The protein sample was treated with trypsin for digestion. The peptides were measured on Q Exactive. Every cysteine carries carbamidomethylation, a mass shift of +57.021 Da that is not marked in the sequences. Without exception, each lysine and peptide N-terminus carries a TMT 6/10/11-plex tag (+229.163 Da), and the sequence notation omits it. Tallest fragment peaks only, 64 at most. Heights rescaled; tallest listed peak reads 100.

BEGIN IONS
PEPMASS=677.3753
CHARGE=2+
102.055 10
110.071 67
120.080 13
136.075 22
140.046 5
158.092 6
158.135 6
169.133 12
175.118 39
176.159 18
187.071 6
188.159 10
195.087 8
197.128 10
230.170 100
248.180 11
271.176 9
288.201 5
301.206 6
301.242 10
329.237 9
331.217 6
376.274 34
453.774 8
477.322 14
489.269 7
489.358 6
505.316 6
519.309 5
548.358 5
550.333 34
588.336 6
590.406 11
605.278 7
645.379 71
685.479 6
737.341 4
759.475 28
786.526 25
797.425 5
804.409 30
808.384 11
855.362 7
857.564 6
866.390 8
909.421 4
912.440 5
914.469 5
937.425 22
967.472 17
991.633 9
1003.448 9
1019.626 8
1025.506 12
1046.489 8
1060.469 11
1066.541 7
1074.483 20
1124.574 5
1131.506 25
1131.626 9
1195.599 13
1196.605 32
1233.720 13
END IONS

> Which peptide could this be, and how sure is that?
VCVTDYVIR
Estimated confidence: 99%

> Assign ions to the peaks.
  175.118 y1
  288.201 y2
  550.333 y4
  1025.506 y8
  329.237 b1
  489.269 b2
  588.336 b3
  804.409 b5
  967.472 b6
  1066.541 b7
  158.092 y1-NH3
  271.176 y2-NH3
  301.242 a1
  136.075 imm(Y)
  230.170 cleaved tag

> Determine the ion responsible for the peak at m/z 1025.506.
Ion y8 is the peak at m/z 1025.506: the last 8 residues (CVTDYVIR), charge 1+.